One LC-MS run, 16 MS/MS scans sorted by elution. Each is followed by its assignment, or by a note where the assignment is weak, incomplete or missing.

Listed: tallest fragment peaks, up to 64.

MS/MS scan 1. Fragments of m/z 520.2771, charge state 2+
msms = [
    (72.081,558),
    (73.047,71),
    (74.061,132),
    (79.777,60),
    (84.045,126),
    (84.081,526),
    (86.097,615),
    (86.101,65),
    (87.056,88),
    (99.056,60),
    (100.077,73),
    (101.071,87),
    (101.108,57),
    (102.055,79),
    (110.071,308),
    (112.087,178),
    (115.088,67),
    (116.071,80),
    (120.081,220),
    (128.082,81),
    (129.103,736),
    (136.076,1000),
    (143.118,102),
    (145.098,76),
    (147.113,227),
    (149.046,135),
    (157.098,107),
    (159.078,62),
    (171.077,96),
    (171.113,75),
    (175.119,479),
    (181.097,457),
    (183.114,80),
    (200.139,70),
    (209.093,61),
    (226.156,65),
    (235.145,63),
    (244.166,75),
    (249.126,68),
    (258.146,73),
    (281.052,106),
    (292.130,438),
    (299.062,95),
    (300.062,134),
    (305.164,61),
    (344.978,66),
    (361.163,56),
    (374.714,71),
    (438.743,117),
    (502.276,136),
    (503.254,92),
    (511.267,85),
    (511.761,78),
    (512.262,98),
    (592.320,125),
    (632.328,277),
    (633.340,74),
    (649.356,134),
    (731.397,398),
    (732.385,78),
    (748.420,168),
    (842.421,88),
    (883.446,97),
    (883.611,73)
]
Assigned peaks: {"y1": 175.119, "y5": 649.356, "y6": 748.420, "y6^2": 374.714, "y7^2": 438.743, "b2": 292.130, "y5-NH3": 632.328, "y6-NH3": 731.397, "p-H2O^2": 511.267, "p-NH3^2": 511.761, "immonium V": 72.081, "immonium Q-NH3": 84.045, "immonium N": 87.056, "immonium Q": 101.071, "immonium R-NH3": 112.087, "immonium F": 120.081, "immonium Y": 136.076, "p-NH3^2 isotope": 512.262}
Proposed peptide: YQVGFNRR 80%

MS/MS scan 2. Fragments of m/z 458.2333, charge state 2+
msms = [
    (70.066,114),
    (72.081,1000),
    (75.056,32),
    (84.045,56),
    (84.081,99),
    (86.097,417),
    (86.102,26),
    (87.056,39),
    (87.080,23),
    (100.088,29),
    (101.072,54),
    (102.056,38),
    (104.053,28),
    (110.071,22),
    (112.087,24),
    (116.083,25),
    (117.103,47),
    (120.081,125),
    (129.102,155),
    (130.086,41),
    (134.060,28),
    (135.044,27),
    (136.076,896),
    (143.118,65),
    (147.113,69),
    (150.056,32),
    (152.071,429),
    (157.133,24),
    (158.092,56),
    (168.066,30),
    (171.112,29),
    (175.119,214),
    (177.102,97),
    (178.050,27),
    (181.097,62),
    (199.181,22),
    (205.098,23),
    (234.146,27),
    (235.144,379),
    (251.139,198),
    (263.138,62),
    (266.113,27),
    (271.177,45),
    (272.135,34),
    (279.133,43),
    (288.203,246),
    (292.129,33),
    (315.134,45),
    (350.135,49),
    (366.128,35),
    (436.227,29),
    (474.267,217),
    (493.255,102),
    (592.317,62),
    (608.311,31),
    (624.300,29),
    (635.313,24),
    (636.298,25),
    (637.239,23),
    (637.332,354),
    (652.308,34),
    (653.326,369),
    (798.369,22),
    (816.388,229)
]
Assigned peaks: -
Proposed peptide: unassigned

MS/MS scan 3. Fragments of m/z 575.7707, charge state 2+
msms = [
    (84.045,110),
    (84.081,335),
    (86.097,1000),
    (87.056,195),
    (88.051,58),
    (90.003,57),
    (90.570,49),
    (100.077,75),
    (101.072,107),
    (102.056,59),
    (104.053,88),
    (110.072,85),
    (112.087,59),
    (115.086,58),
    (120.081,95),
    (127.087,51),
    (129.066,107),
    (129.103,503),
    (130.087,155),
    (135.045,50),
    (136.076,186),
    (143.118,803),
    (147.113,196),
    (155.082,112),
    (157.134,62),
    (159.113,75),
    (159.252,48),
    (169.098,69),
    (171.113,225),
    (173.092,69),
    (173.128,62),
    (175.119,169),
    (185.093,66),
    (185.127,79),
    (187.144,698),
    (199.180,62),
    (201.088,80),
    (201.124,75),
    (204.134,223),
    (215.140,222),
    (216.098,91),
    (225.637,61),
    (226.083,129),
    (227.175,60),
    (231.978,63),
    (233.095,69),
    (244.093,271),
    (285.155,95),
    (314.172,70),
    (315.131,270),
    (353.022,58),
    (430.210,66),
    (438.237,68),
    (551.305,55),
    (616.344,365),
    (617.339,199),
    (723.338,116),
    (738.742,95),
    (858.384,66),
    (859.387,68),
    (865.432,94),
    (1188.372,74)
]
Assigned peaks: -
Proposed peptide: not identified

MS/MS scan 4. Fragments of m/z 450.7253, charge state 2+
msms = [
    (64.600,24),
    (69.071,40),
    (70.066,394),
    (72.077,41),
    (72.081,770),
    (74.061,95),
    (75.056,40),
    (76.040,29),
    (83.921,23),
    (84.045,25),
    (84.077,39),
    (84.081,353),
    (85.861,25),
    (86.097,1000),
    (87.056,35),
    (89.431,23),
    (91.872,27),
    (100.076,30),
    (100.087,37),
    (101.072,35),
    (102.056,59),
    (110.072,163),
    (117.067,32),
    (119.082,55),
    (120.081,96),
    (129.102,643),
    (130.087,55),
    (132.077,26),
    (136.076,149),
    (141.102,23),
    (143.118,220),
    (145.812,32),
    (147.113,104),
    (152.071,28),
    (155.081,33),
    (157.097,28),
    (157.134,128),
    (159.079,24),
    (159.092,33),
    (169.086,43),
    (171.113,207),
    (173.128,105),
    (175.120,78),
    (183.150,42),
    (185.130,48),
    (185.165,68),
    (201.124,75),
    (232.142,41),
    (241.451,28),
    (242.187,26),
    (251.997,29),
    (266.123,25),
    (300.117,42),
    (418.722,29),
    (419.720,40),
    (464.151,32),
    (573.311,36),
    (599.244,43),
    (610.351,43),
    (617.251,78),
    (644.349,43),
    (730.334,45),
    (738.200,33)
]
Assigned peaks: -
Proposed peptide: unassigned

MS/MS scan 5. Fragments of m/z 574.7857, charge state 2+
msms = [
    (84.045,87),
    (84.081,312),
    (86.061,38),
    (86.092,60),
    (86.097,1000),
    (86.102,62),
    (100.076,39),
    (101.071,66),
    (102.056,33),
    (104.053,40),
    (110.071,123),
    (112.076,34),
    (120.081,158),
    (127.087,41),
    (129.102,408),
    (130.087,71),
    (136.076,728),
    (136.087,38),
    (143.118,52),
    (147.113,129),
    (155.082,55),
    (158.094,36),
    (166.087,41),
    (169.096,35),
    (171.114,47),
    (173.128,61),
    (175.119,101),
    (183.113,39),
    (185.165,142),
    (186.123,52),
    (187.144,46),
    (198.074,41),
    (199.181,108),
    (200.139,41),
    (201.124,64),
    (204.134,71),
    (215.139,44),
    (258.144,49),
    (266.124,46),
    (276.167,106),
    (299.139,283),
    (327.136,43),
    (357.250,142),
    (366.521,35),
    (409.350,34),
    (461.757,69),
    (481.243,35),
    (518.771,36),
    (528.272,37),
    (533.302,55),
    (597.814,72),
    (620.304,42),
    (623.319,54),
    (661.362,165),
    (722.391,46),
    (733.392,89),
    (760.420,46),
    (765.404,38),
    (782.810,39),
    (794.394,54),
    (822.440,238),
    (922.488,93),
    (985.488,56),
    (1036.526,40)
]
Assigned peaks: {"y1": 147.113, "y3": 357.250, "y7": 765.404, "y8": 822.440, "y9": 985.488, "b2": 327.136, "y1-H2O": 129.102, "y1-NH3": 130.087, "y6-NH3": 661.362, "a2": 299.139, "int AP": 169.096, "immonium K-NH3": 84.081, "immonium L/I": 86.097, "immonium Y": 136.076}
Proposed peptide: YYGSYSAPLK 80%

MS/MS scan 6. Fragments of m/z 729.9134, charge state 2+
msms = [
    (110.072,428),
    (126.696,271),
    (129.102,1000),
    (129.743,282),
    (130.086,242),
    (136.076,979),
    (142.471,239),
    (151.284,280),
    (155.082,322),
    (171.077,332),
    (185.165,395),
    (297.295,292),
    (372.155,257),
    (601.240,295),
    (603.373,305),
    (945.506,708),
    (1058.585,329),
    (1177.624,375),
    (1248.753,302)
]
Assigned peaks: -
Proposed peptide: unknown

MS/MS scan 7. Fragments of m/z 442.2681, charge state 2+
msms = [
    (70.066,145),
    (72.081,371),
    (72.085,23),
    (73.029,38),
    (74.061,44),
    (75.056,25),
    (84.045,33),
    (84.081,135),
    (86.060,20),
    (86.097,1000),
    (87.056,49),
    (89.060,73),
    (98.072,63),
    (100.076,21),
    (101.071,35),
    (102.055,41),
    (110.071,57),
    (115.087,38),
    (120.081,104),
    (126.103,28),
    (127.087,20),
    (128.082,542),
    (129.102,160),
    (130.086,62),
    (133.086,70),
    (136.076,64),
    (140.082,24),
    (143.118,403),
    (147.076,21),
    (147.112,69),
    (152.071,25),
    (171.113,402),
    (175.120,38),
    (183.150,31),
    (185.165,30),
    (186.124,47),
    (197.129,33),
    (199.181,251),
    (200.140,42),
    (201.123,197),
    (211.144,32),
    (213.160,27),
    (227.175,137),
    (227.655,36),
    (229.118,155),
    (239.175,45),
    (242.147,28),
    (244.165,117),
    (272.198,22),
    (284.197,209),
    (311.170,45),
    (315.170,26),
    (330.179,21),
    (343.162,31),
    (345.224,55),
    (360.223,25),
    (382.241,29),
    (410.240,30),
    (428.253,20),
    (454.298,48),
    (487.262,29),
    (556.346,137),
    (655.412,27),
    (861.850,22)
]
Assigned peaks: {"y1": 147.112, "y3": 360.223, "y5": 556.346, "y6": 655.412, "b2": 229.118, "y1-H2O": 129.102, "y1-NH3": 130.086, "a2": 201.123, "int PVN": 311.170, "int VPVN": 410.240, "immonium P": 70.066, "immonium V": 72.081, "immonium K-NH3": 84.081, "immonium L/I": 86.097, "immonium N": 87.056}
Proposed peptide: DLVPVNVK 45%

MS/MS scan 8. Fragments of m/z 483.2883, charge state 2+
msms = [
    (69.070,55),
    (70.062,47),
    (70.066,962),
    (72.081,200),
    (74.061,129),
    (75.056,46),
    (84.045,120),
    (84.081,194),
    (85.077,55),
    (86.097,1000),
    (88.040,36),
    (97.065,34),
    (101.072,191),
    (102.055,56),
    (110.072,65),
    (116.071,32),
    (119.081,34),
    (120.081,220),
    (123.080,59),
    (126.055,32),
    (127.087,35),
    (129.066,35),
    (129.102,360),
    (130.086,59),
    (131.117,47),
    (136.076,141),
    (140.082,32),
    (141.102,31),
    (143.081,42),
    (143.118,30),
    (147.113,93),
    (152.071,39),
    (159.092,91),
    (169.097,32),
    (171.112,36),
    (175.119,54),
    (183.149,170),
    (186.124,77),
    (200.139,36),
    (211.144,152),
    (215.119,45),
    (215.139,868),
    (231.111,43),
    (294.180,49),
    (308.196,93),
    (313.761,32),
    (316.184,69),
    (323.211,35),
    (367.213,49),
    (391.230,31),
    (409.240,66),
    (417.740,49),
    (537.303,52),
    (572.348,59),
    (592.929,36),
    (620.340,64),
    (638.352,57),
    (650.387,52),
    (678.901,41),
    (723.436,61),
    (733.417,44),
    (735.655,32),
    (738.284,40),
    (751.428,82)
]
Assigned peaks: -
Proposed peptide: no reliable match

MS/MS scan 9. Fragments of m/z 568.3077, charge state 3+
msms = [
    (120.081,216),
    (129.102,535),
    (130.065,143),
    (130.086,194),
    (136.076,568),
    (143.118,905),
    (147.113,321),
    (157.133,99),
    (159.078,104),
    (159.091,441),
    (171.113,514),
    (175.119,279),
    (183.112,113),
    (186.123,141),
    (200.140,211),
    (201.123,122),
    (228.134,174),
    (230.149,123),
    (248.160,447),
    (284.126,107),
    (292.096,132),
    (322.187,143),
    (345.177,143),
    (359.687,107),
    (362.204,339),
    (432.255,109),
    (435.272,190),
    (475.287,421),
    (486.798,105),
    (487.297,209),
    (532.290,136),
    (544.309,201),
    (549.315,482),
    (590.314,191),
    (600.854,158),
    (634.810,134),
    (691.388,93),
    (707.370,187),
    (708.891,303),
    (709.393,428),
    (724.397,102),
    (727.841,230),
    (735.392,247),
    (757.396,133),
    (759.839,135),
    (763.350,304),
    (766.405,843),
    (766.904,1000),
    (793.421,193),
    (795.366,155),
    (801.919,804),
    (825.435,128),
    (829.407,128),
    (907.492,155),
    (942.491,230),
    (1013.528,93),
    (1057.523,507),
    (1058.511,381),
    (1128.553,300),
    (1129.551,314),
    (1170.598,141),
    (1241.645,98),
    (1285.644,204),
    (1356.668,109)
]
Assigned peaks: -
Proposed peptide: not identified

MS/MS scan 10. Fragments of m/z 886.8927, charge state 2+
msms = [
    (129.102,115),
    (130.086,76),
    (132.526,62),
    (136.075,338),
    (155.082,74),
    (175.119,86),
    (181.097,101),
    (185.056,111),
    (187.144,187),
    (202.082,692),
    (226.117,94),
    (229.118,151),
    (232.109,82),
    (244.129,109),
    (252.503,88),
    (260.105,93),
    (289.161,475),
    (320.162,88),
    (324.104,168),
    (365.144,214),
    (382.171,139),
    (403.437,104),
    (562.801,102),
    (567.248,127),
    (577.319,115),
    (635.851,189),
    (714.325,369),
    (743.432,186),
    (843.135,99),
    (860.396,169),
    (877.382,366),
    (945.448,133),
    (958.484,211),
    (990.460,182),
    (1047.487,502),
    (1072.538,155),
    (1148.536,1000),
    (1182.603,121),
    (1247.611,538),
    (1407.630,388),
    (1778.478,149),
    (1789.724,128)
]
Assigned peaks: -
Proposed peptide: no peptide assigned

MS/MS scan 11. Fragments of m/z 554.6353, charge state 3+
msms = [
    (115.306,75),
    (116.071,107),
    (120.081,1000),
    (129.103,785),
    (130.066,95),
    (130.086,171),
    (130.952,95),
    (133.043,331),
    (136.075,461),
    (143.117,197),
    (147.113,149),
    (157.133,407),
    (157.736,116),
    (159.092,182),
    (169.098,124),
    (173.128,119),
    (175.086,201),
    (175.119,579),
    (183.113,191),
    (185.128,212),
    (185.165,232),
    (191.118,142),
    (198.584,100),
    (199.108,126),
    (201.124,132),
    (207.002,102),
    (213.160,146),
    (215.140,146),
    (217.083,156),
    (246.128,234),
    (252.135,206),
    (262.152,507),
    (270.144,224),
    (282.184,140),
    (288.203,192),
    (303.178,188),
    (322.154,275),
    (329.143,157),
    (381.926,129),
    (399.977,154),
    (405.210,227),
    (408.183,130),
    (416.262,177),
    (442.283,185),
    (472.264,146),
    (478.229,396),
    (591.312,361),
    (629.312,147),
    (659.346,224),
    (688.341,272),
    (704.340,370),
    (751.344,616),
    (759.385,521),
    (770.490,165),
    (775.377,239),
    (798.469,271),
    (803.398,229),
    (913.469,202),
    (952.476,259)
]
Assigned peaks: {"y1": 175.119, "y2": 262.152, "y4": 478.229, "y5": 591.312, "y6": 751.344, "b8": 798.469, "immonium C(cam)": 133.043}
Proposed peptide: KIDLAISGIC(+57.02)ITDSR 90%

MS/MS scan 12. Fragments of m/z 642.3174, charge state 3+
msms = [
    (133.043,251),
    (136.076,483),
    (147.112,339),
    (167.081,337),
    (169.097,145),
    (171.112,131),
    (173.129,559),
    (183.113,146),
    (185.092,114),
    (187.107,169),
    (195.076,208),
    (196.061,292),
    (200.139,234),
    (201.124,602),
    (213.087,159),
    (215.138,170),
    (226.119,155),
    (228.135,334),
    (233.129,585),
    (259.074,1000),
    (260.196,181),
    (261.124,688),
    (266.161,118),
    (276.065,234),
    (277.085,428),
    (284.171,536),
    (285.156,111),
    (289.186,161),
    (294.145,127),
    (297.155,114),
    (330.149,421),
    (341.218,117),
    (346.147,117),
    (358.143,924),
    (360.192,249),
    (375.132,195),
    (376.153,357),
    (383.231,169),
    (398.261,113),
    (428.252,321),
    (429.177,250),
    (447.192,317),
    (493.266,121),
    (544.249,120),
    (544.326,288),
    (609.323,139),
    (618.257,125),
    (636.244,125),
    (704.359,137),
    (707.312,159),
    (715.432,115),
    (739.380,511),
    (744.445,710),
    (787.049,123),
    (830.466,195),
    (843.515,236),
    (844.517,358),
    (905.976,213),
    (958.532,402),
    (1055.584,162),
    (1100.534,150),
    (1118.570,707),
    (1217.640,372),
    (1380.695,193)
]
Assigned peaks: -
Proposed peptide: unidentified

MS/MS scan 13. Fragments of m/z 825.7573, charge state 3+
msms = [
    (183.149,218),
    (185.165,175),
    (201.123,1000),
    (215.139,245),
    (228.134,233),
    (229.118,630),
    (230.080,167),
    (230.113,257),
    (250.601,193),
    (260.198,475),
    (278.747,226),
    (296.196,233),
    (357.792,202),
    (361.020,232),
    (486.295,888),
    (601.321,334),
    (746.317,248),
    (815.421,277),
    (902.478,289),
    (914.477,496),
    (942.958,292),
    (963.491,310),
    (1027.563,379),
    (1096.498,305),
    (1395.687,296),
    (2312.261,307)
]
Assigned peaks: -
Proposed peptide: unknown

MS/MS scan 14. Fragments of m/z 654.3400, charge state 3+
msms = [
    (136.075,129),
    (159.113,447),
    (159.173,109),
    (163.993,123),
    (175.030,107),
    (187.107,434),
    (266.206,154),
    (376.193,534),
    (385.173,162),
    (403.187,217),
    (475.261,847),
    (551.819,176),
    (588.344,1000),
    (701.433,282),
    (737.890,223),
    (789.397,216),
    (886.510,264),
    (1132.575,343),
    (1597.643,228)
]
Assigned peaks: {"y4": 376.193, "y5": 475.261, "y6": 588.344, "y7": 701.433, "y9": 886.510, "y11": 1132.575, "b2": 187.107, "b4-H2O": 385.173, "a2": 159.113}
Proposed peptide: SVTDVVDIMDANILVSGGR 90%

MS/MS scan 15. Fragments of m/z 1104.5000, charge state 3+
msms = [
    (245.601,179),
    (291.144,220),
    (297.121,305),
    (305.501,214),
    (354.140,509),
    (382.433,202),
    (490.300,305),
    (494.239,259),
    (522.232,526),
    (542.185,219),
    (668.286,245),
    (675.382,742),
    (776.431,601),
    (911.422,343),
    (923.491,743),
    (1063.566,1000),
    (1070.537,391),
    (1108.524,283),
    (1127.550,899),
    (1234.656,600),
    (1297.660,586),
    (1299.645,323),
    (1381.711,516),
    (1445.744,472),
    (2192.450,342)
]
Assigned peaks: -
Proposed peptide: none found

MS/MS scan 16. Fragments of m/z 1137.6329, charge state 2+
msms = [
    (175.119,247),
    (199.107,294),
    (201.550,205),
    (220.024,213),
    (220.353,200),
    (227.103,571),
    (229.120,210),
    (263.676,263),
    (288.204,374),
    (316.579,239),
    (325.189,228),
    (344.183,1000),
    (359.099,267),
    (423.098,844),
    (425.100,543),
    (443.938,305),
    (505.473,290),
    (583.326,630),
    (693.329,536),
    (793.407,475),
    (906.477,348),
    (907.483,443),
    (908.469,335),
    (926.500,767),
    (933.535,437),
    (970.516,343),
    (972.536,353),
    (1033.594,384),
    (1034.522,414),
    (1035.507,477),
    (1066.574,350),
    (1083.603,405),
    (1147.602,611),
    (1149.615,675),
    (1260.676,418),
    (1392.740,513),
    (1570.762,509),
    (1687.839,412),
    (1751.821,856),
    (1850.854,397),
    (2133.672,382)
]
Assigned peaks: -
Proposed peptide: unassigned

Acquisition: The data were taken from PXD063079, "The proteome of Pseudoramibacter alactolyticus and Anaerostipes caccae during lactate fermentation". Species listed for the study: Anaerostipes caccae and Pseudoramibacter alactolyticus. For digestion, trypsin was used. Measured on Q Exactive (HCD).